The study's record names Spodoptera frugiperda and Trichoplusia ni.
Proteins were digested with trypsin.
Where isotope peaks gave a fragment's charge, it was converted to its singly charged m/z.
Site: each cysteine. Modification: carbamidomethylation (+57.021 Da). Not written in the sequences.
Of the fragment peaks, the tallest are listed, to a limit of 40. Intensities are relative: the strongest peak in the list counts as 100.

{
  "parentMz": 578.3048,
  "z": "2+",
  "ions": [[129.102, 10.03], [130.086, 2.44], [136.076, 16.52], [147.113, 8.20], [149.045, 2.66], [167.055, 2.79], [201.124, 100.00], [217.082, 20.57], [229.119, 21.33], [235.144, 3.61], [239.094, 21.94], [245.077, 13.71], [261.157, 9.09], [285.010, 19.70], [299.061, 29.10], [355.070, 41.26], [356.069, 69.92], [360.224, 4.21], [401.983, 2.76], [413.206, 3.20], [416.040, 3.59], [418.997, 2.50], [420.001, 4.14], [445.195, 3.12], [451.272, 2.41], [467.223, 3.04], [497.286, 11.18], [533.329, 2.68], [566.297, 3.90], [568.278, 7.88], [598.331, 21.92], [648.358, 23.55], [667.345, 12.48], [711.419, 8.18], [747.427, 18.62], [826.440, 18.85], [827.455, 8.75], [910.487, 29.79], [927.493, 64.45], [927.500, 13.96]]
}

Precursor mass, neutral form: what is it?
Applying (m/z − 1.00728) × 2 yields 1154.595 Da.

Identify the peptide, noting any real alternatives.
DITDITHVNK
Estimated probability: 0.99
Other contenders: none

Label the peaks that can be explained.
ion	m/z
y1	147.113
y2	261.157
y3	360.224
y4	497.286
y5	598.331
y6	711.419
y7	826.440
y8	927.493
b2	229.119
b4	445.195
y1-H2O	129.102
y1-NH3	130.086
a2	201.124
int(TD)	217.082
int(DITH)	467.223